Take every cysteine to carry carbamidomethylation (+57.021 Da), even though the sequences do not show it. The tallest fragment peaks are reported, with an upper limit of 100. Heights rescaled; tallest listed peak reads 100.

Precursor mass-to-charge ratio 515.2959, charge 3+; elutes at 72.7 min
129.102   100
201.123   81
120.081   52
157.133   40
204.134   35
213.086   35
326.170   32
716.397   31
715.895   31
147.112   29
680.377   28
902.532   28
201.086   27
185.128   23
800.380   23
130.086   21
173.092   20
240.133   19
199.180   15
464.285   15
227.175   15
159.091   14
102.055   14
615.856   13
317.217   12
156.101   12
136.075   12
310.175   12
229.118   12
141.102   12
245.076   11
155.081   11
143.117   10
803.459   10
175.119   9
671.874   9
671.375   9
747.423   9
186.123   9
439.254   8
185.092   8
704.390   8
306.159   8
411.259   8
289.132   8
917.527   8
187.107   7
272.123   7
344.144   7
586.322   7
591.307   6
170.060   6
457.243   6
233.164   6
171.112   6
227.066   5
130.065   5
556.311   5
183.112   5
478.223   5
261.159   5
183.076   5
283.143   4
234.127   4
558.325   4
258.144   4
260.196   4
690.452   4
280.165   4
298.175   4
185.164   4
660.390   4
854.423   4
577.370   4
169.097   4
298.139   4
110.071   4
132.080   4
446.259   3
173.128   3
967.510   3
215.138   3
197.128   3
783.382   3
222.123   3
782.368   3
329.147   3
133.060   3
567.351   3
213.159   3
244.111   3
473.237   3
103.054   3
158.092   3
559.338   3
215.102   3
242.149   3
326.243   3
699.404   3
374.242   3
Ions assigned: 147.112 y1; 204.134 y2; 317.217 y3; 464.285 y4; 577.370 y5; 690.452 y6; 902.532 y8; 615.856 y11²⁺; 680.377 y12²⁺; 715.895 y13²⁺; 185.128 b2; 854.423 b8; 967.510 b9; 129.102 y1-H2O; 130.086 y1-NH3; 186.123 y2-H2O; 187.107 y2-NH3; 671.375 y12-H2O²⁺; 157.133 a2; 272.123 internal AEA; 326.170 internal PDL; 374.242 internal LIF; 439.254 internal PDLI; 586.322 internal PDLIF; 699.404 internal PDLIFL; 102.055 imm(E); 120.081 imm(F); 671.874 y12-H2O²⁺ M+1; 716.397 y13²⁺ M+1
Call: IAEAEKPDLIFLGK (prob. 99%)
Modifications: none
Chemical formula: C72H118N16O21
Calculated mass: 1542.8657 Da
Bonds covered: 10 of 13
Organism: Brugia malayi
Precursor neutral mass: 1542.866 Da

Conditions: In terms of species, the sample is from Brugia malayi. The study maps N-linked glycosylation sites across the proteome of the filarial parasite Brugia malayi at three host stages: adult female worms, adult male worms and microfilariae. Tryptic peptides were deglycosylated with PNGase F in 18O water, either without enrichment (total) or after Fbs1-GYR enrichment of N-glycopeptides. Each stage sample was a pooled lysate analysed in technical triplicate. Peptides were produced with trypsin as the protease. Recorded with HCD fragmentation (instrument: Q Exactive).